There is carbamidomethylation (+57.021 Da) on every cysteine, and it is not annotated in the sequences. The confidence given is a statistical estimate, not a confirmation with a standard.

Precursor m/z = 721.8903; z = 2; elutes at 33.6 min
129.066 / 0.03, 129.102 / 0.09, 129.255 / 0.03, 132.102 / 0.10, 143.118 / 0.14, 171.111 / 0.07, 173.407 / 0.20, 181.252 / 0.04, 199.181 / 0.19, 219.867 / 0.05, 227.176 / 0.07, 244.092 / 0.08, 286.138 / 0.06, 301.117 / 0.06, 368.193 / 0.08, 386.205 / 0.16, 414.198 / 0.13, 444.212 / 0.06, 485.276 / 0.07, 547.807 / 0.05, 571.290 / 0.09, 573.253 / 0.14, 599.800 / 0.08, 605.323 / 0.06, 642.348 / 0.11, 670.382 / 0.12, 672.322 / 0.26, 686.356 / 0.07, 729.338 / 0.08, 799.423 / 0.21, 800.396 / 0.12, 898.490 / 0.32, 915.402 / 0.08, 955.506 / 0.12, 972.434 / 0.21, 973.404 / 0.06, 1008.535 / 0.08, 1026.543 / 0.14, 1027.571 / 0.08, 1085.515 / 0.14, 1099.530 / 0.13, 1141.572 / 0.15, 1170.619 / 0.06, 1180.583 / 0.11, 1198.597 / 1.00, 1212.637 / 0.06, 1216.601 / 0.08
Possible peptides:
#1 LIKDAEEVGADGIL (99%)
PTMs: none | Chemical formula: C63H107N15O23 | Calculated monoisotopic mass: 1441.7664 Da | Mass error: -0.3 ppm | Explained intensity: 57% | Bond coverage: 9 of 13 | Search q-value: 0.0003 | Neutral mass: 1441.766 Da
Fragment ions:
  132.102 y(1)
  1216.601 y(12)
  227.176 b(2)
  670.382 b(6)
  799.423 b(7)
  898.490 b(8)
  955.506 b(9)
  1026.543 b(10)
  1141.572 b(11)
  571.290 b(11) 2+
  1198.597 b(12)
  599.800 b(12) 2+
  1008.535 b(10)-H2O
  1180.583 b(12)-H2O
  199.181 a(2)
  129.066 int. GA
  143.118 int. GI-CO
  171.111 int. GI
  244.092 int. GAD
  286.138 int. EVG
  301.117 int. GADG
  444.212 int. KDAE

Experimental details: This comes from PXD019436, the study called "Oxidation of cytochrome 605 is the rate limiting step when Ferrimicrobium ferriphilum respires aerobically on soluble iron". Sample from Ferrimicrobium acidiphilum DSM 19497. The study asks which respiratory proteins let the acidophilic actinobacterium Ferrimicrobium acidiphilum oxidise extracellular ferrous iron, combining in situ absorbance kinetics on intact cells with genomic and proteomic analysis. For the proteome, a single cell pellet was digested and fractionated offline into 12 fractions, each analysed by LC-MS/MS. Recorded for this sample: strain: DSM 19497; material: cells. Enzyme used for proteolysis: trypsin. Instrument: Orbitrap Fusion (fragmentation by HCD).